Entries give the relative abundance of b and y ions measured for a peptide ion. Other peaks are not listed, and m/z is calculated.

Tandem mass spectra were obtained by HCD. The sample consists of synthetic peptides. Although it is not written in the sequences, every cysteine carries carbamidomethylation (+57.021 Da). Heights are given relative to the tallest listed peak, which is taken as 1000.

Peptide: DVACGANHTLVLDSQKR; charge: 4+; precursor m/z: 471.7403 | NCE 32
175.119, int 270 = y1+
215.103, int 580 = b2+
216.140, int 20 = y3++
259.656, int 190 = y4++
286.140, int 70 = b3+
303.214, int 70 = y2+
317.169, int 80 = y5++
373.711, int 200 = y6++
423.246, int 80 = y7++
431.272, int 60 = y3+
461.256, int 30 = y12+++
479.788, int 40 = y8++
480.264, int 150 = y13+++
518.305, int 620 = y4+
530.311, int 90 = y9++
533.607, int 340 = y14+++
557.286, int 120 = y15+++
598.841, int 170 = y10++
633.331, int 910 = y5+
655.862, int 140 = y11++
691.381, int 70 = y12++
719.892, int 1000 = y13++
746.416, int 920 = y6+
799.907, int 170 = y14++
845.484, int 460 = y7+
958.568, int 350 = y8+
1059.616, int 210 = y9+
1196.675, int 20 = y10+

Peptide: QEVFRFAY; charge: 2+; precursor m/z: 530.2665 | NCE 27
182.081, int 920 = y1+
253.118, int 160 = y2+
258.108, int 230 = b2+
357.177, int 50 = b3+
400.187, int 30 = y3+
401.716, int 110 = y6++
439.730, int 170 = b7++
556.288, int 420 = y4+
703.356, int 1000 = y5+
802.425, int 960 = y6+
807.415, int 30 = b6+
878.452, int 150 = b7+
931.467, int 170 = y7+

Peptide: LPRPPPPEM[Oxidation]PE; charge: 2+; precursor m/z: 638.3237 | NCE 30
211.144, int 10 = b2+
245.113, int 1000 = y2+
281.179, int 50 = b5++
329.705, int 50 = b6++
367.245, int 90 = b3+
392.149, int 80 = y3+
442.753, int 100 = b8++
516.271, int 240 = b9++
564.797, int 20 = b10++
581.782, int 70 = y10++
618.244, int 20 = y5+
658.404, int 40 = b6+
715.297, int 20 = y6+
884.499, int 210 = b8+
909.402, int 40 = y8+
1031.534, int 530 = b9+
1065.503, int 30 = y9+

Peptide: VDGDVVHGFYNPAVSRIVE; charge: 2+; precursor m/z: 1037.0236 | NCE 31
148.060, int 20 = y1+
215.103, int 80 = b2+
247.129, int 20 = y2+
272.124, int 150 = b3+
387.151, int 800 = b4+
486.219, int 580 = b5+
516.314, int 60 = y4+
585.288, int 180 = b6+
603.346, int 270 = y5+
676.354, int 10 = y12++
702.414, int 90 = y6+
722.347, int 510 = b7+
744.883, int 830 = y13++
773.452, int 50 = y7+
779.368, int 200 = b8+
794.418, int 190 = y14++
843.952, int 110 = y15++
857.421, int 90 = b16++
870.504, int 590 = y8+
901.465, int 20 = y16++
913.963, int 110 = b17++
926.437, int 170 = b9+
929.976, int 290 = y17++
963.497, int 130 = b18++
984.547, int 310 = y9+
987.489, int 50 = y18++
1089.500, int 90 = b10+
1147.611, int 310 = y10+
1203.543, int 140 = b11+
1294.679, int 210 = y11+
1351.700, int 1000 = y12+
1371.633, int 40 = b13+
1470.701, int 40 = b14+
1488.759, int 480 = y13+
1587.828, int 100 = y14+

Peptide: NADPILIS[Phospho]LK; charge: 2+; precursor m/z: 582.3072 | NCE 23
147.113, int 40 = y1+
186.087, int 720 = b2+
260.197, int 20 = y2+
301.114, int 320 = b3+
398.167, int 20 = b4+
427.195, int 120 = y3+
432.254, int 200 = y7++
489.767, int 140 = y8++
511.251, int 50 = b5+
525.286, int 30 = y9++
540.279, int 50 = y4+
624.335, int 30 = b6+
653.363, int 80 = y5+
737.419, int 60 = b7+
766.447, int 20 = y6+
863.500, int 1000 = y7+
978.527, int 520 = y8+
1049.564, int 30 = y9+

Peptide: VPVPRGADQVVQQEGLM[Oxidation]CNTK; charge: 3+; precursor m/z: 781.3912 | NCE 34
147.113, int 80 = y1+
197.128, int 340 = b2+
248.160, int 70 = y2+
296.197, int 70 = b3+
362.203, int 150 = y3+
396.722, int 100 = b8++
460.751, int 520 = b9++
510.285, int 200 = b10++
522.234, int 390 = y4+
549.351, int 40 = b5+
559.819, int 40 = b11++
623.849, int 30 = b12++
669.269, int 220 = y5+
687.878, int 30 = b13++
782.354, int 100 = y6+
792.436, int 540 = b8+
839.375, int 370 = y7+
920.495, int 1000 = b9+
968.418, int 230 = y8+
1019.563, int 670 = b10+
1096.476, int 120 = y9+
1118.632, int 340 = b11+
1224.535, int 70 = y10+
1246.690, int 140 = b12+

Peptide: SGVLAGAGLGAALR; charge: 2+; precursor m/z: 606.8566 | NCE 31
145.061, int 20 = b2+
175.119, int 80 = y1+
244.129, int 540 = b3+
288.203, int 20 = y2+
357.213, int 150 = b4+
359.240, int 40 = y3+
428.250, int 120 = b5+
428.754, int 10 = y10++
430.277, int 40 = y4+
485.296, int 60 = y11++
487.299, int 230 = y5+
556.309, int 30 = b7+
600.383, int 70 = y6+
613.330, int 20 = b8+
657.404, int 370 = y7+
726.414, int 20 = b9+
728.441, int 160 = y8+
785.463, int 1000 = y9+
856.500, int 640 = y10+
969.584, int 180 = y11+

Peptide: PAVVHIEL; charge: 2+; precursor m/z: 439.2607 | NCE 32
132.102, int 140 = y1+
169.097, int 390 = b2+
252.650, int 540 = b5++
261.145, int 50 = y2+
268.166, int 330 = b3+
309.192, int 140 = b6++
367.234, int 260 = b4+
373.713, int 240 = b7++
504.293, int 1000 = b5+
511.287, int 260 = y4+
610.356, int 80 = y5+
617.377, int 70 = b6+
709.424, int 120 = y6+
746.420, int 30 = b7+
780.461, int 210 = y7+

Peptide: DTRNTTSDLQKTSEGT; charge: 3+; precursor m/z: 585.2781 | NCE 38
120.066, int 570 = y1+
177.087, int 220 = y2+
217.082, int 150 = b2+
294.640, int 50 = b5++
306.130, int 20 = y3+
345.164, int 30 = b6++
373.183, int 100 = b3+
388.680, int 10 = b7++
393.162, int 30 = y4+
446.194, int 50 = b8++
487.226, int 130 = b4+
494.209, int 30 = y5+
502.736, int 20 = b9++
588.274, int 250 = b5+
622.304, int 280 = y6+
630.813, int 10 = b11++
681.336, int 60 = b12++
689.321, int 170 = b6+
724.852, int 20 = b13++
750.363, int 130 = y7+
776.353, int 310 = b7+
863.447, int 30 = y8+
891.380, int 1000 = b8+
978.474, int 20 = y9+
1004.464, int 160 = b9+
1065.506, int 20 = y10+
1132.523, int 190 = b10+
1260.618, int 10 = b11+